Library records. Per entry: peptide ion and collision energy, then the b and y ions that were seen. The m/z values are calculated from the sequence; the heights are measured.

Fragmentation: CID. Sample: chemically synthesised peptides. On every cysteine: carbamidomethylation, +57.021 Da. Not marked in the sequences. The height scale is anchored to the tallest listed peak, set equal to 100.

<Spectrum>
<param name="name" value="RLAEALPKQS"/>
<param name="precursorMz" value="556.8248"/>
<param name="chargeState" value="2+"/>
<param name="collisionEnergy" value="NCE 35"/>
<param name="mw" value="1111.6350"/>
<peakList>
<ion mz="234.108" intensity="8" label="y2"/>
<ion mz="362.203" intensity="2" label="y3"/>
<ion mz="459.256" intensity="37" label="y4"/>
<ion mz="470.272" intensity="7" label="b4"/>
<ion mz="504.303" intensity="49" label="b9 2+"/>
<ion mz="541.309" intensity="6" label="b5"/>
<ion mz="572.340" intensity="2" label="y5"/>
<ion mz="643.377" intensity="3" label="y6"/>
<ion mz="654.393" intensity="100" label="b6"/>
<ion mz="751.446" intensity="2" label="b7"/>
<ion mz="879.541" intensity="53" label="b8"/>
</peakList>
</Spectrum>

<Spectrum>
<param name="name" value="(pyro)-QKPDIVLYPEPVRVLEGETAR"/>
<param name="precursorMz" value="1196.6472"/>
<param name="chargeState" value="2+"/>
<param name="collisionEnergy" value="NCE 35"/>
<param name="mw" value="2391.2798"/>
<peakList>
<ion mz="533.268" intensity="8" label="y5"/>
<ion mz="613.846" intensity="3" label="y11 2+"/>
<ion mz="726.894" intensity="2" label="y13 2+"/>
<ion mz="775.394" intensity="1" label="y7"/>
<ion mz="777.451" intensity="1" label="b7"/>
<ion mz="808.426" intensity="3" label="y14 2+"/>
<ion mz="864.968" intensity="3" label="y15 2+"/>
<ion mz="874.463" intensity="2" label="y8"/>
<ion mz="914.502" intensity="3" label="y16 2+"/>
<ion mz="940.514" intensity="2" label="b8"/>
<ion mz="971.044" intensity="100" label="y17 2+"/>
<ion mz="1077.084" intensity="6" label="y19 2+"/>
<ion mz="1166.609" intensity="6" label="b10"/>
<ion mz="1226.685" intensity="4" label="y11"/>
<ion mz="1452.781" intensity="3" label="y13"/>
<ion mz="1860.027" intensity="7" label="b16"/>
</peakList>
</Spectrum>

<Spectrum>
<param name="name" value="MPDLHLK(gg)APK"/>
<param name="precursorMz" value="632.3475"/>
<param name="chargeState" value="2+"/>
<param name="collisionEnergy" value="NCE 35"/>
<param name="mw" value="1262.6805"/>
<peakList>
<ion mz="229.101" intensity="5" label="b2"/>
<ion mz="244.166" intensity="18" label="y2"/>
<ion mz="297.639" intensity="2" label="b5 2+"/>
<ion mz="315.203" intensity="17" label="y3"/>
<ion mz="344.127" intensity="19" label="b3"/>
<ion mz="354.181" intensity="2" label="b6 2+"/>
<ion mz="404.245" intensity="12" label="y6 2+"/>
<ion mz="457.212" intensity="11" label="b4"/>
<ion mz="460.787" intensity="31" label="y7 2+"/>
<ion mz="475.250" intensity="2" label="b7 2+"/>
<ion mz="510.768" intensity="7" label="b8 2+"/>
<ion mz="518.301" intensity="51" label="y8 2+"/>
<ion mz="557.341" intensity="49" label="y4"/>
<ion mz="559.295" intensity="9" label="b9 2+"/>
<ion mz="566.827" intensity="100" label="y9 2+"/>
<ion mz="594.270" intensity="24" label="b5"/>
<ion mz="670.425" intensity="48" label="y5"/>
<ion mz="707.354" intensity="21" label="b6"/>
<ion mz="807.484" intensity="55" label="y6"/>
<ion mz="920.568" intensity="21" label="y7"/>
<ion mz="949.492" intensity="24" label="b7"/>
<ion mz="1020.530" intensity="40" label="b8"/>
<ion mz="1035.595" intensity="15" label="y8"/>
<ion mz="1117.582" intensity="5" label="b9"/>
<ion mz="1132.647" intensity="10" label="y9"/>
</peakList>
</Spectrum>

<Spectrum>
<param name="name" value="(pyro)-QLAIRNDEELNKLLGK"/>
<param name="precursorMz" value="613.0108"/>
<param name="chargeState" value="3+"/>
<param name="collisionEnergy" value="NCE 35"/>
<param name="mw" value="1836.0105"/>
<peakList>
<ion mz="204.134" intensity="20" label="y2"/>
<ion mz="225.123" intensity="6" label="b2"/>
<ion mz="279.702" intensity="2" label="y5 2+"/>
<ion mz="296.160" intensity="7" label="b3"/>
<ion mz="317.218" intensity="25" label="y3"/>
<ion mz="336.724" intensity="11" label="y6 2+"/>
<ion mz="340.198" intensity="3" label="b6 2+"/>
<ion mz="393.266" intensity="25" label="y7 2+"/>
<ion mz="397.711" intensity="2" label="b7 2+"/>
<ion mz="409.245" intensity="17" label="b4"/>
<ion mz="430.302" intensity="33" label="y4"/>
<ion mz="457.787" intensity="27" label="y8 2+"/>
<ion mz="462.233" intensity="5" label="b8 2+"/>
<ion mz="522.308" intensity="53" label="y9 2+"/>
<ion mz="526.754" intensity="19" label="b9 2+"/>
<ion mz="558.397" intensity="24" label="y5"/>
<ion mz="565.346" intensity="19" label="b5"/>
<ion mz="579.822" intensity="14" label="y10 2+"/>
<ion mz="583.296" intensity="24" label="b10 2+"/>
<ion mz="636.843" intensity="7" label="y11 2+"/>
<ion mz="672.440" intensity="62" label="y6"/>
<ion mz="679.389" intensity="11" label="b6"/>
<ion mz="704.365" intensity="8" label="b12 2+"/>
<ion mz="714.894" intensity="40" label="y12 2+"/>
<ion mz="760.907" intensity="46" label="b13 2+"/>
<ion mz="771.436" intensity="31" label="y13 2+"/>
<ion mz="785.524" intensity="54" label="y7"/>
<ion mz="794.416" intensity="100" label="b7"/>
<ion mz="806.954" intensity="20" label="y14 2+"/>
<ion mz="817.449" intensity="50" label="b14 2+"/>
<ion mz="845.960" intensity="11" label="b15 2+"/>
<ion mz="863.497" intensity="2" label="y15 2+"/>
<ion mz="914.567" intensity="26" label="y8"/>
<ion mz="923.458" intensity="72" label="b8"/>
<ion mz="1043.609" intensity="3" label="y9"/>
<ion mz="1052.501" intensity="81" label="b9"/>
<ion mz="1158.636" intensity="3" label="y10"/>
<ion mz="1165.585" intensity="21" label="b10"/>
<ion mz="1279.628" intensity="19" label="b11"/>
<ion mz="1407.723" intensity="4" label="b12"/>
</peakList>
</Spectrum>

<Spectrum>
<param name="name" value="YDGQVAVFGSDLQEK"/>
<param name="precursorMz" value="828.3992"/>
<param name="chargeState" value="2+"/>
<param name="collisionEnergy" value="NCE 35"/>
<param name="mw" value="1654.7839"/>
<peakList>
<ion mz="276.155" intensity="2" label="y2"/>
<ion mz="279.098" intensity="2" label="b2"/>
<ion mz="404.214" intensity="2" label="y3"/>
<ion mz="464.178" intensity="6" label="b4"/>
<ion mz="517.298" intensity="8" label="y4"/>
<ion mz="547.280" intensity="3" label="y10 2+"/>
<ion mz="563.246" intensity="13" label="b5"/>
<ion mz="632.325" intensity="8" label="y5"/>
<ion mz="634.283" intensity="13" label="b6"/>
<ion mz="660.843" intensity="2" label="y12 2+"/>
<ion mz="689.354" intensity="7" label="y13 2+"/>
<ion mz="719.357" intensity="10" label="y6"/>
<ion mz="733.352" intensity="32" label="b7"/>
<ion mz="776.378" intensity="49" label="y7"/>
<ion mz="880.420" intensity="19" label="b8"/>
<ion mz="923.447" intensity="100" label="y8"/>
<ion mz="937.441" intensity="4" label="b9"/>
<ion mz="1022.515" intensity="35" label="y9"/>
<ion mz="1024.473" intensity="8" label="b10"/>
<ion mz="1093.552" intensity="59" label="y10"/>
<ion mz="1139.500" intensity="5" label="b11"/>
<ion mz="1192.621" intensity="17" label="y11"/>
<ion mz="1252.584" intensity="4" label="b12"/>
<ion mz="1320.679" intensity="2" label="y12"/>
<ion mz="1380.643" intensity="4" label="b13"/>
<ion mz="1492.728" intensity="2" label="y14"/>
<ion mz="1509.686" intensity="3" label="b14"/>
</peakList>
</Spectrum>

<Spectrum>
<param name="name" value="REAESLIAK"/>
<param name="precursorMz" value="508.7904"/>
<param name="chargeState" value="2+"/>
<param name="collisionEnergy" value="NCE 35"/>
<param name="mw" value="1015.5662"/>
<peakList>
<ion mz="147.113" intensity="5" label="y1"/>
<ion mz="218.150" intensity="33" label="y2"/>
<ion mz="243.619" intensity="1" label="b4 2+"/>
<ion mz="286.151" intensity="2" label="b2"/>
<ion mz="287.135" intensity="1" label="b5 2+"/>
<ion mz="331.234" intensity="10" label="y3"/>
<ion mz="343.677" intensity="5" label="b6 2+"/>
<ion mz="357.188" intensity="2" label="b3"/>
<ion mz="400.219" intensity="23" label="b7 2+"/>
<ion mz="435.738" intensity="3" label="b8 2+"/>
<ion mz="444.318" intensity="21" label="y4"/>
<ion mz="486.231" intensity="25" label="b4"/>
<ion mz="531.350" intensity="12" label="y5"/>
<ion mz="573.263" intensity="8" label="b5"/>
<ion mz="660.393" intensity="2" label="y6"/>
<ion mz="686.347" intensity="60" label="b6"/>
<ion mz="731.430" intensity="3" label="y7"/>
<ion mz="799.431" intensity="100" label="b7"/>
<ion mz="860.472" intensity="4" label="y8"/>
<ion mz="870.468" intensity="60" label="b8"/>
</peakList>
</Spectrum>

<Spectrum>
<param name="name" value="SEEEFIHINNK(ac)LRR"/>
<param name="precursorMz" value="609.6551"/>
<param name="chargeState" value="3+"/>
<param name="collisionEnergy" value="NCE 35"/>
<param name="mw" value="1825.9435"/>
<peakList>
<ion mz="217.082" intensity="7" label="b2"/>
<ion mz="346.124" intensity="2" label="b3"/>
<ion mz="421.751" intensity="2" label="y6 2+"/>
<ion mz="475.167" intensity="2" label="b4"/>
<ion mz="478.293" intensity="3" label="y7 2+"/>
<ion mz="546.823" intensity="17" label="y8 2+"/>
<ion mz="603.365" intensity="23" label="y9 2+"/>
<ion mz="676.899" intensity="23" label="y10 2+"/>
<ion mz="741.420" intensity="16" label="y11 2+"/>
<ion mz="805.942" intensity="100" label="y12 2+"/>
<ion mz="826.923" intensity="1" label="b13 2+"/>
<ion mz="870.463" intensity="3" label="y13 2+"/>
</peakList>
</Spectrum>

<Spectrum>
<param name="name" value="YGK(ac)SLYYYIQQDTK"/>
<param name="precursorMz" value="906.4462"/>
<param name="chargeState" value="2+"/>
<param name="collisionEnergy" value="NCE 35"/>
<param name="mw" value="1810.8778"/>
<peakList>
<ion mz="363.187" intensity="8" label="y3"/>
<ion mz="391.198" intensity="32" label="b3"/>
<ion mz="459.224" intensity="3" label="b7 2+"/>
<ion mz="478.230" intensity="6" label="b4"/>
<ion mz="491.246" intensity="15" label="y4"/>
<ion mz="591.314" intensity="18" label="b5"/>
<ion mz="619.305" intensity="38" label="y5"/>
<ion mz="732.389" intensity="41" label="y6"/>
<ion mz="754.377" intensity="24" label="b6"/>
<ion mz="796.404" intensity="15" label="y12 2+"/>
<ion mz="824.914" intensity="4" label="y13 2+"/>
<ion mz="833.393" intensity="2" label="b13 2+"/>
<ion mz="895.452" intensity="65" label="y7"/>
<ion mz="917.440" intensity="8" label="b7"/>
<ion mz="1058.515" intensity="96" label="y8"/>
<ion mz="1080.504" intensity="14" label="b8"/>
<ion mz="1193.588" intensity="23" label="b9"/>
<ion mz="1221.579" intensity="100" label="y9"/>
<ion mz="1321.646" intensity="16" label="b10"/>
<ion mz="1334.663" intensity="23" label="y10"/>
<ion mz="1421.695" intensity="41" label="y11"/>
<ion mz="1449.705" intensity="10" label="b11"/>
<ion mz="1564.732" intensity="9" label="b12"/>
<ion mz="1648.822" intensity="1" label="y13"/>
<ion mz="1665.780" intensity="4" label="b13"/>
</peakList>
</Spectrum>

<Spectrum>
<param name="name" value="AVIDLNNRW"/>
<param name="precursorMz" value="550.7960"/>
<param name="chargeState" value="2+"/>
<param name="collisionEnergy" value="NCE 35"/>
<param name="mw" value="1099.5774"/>
<peakList>
<ion mz="171.113" intensity="8" label="b2"/>
<ion mz="205.097" intensity="8" label="y1"/>
<ion mz="284.197" intensity="9" label="b3"/>
<ion mz="361.198" intensity="5" label="y2"/>
<ion mz="399.224" intensity="15" label="b4"/>
<ion mz="448.751" intensity="5" label="b8 2+"/>
<ion mz="465.743" intensity="100" label="y7 2+"/>
<ion mz="475.241" intensity="12" label="y3"/>
<ion mz="512.308" intensity="21" label="b5"/>
<ion mz="515.277" intensity="2" label="y8 2+"/>
<ion mz="589.284" intensity="44" label="y4"/>
<ion mz="626.351" intensity="5" label="b6"/>
<ion mz="702.368" intensity="18" label="y5"/>
<ion mz="740.394" intensity="2" label="b7"/>
<ion mz="817.395" intensity="53" label="y6"/>
<ion mz="896.495" intensity="27" label="b8"/>
<ion mz="930.479" intensity="38" label="y7"/>
</peakList>
</Spectrum>

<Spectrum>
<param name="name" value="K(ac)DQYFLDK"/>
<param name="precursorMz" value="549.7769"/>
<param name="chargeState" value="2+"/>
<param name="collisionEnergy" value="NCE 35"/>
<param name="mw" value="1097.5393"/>
<peakList>
<ion mz="262.140" intensity="49" label="y2"/>
<ion mz="286.140" intensity="56" label="b2"/>
<ion mz="343.181" intensity="2" label="y5 2+"/>
<ion mz="362.669" intensity="1" label="b5 2+"/>
<ion mz="375.224" intensity="62" label="y3"/>
<ion mz="407.211" intensity="4" label="y6 2+"/>
<ion mz="414.198" intensity="44" label="b3"/>
<ion mz="419.211" intensity="2" label="b6 2+"/>
<ion mz="464.724" intensity="2" label="y7 2+"/>
<ion mz="476.724" intensity="2" label="b7 2+"/>
<ion mz="522.292" intensity="74" label="y4"/>
<ion mz="577.262" intensity="28" label="b4"/>
<ion mz="685.356" intensity="80" label="y5"/>
<ion mz="724.330" intensity="32" label="b5"/>
<ion mz="813.414" intensity="100" label="y6"/>
<ion mz="837.414" intensity="38" label="b6"/>
<ion mz="928.441" intensity="40" label="y7"/>
<ion mz="952.441" intensity="40" label="b7"/>
</peakList>
</Spectrum>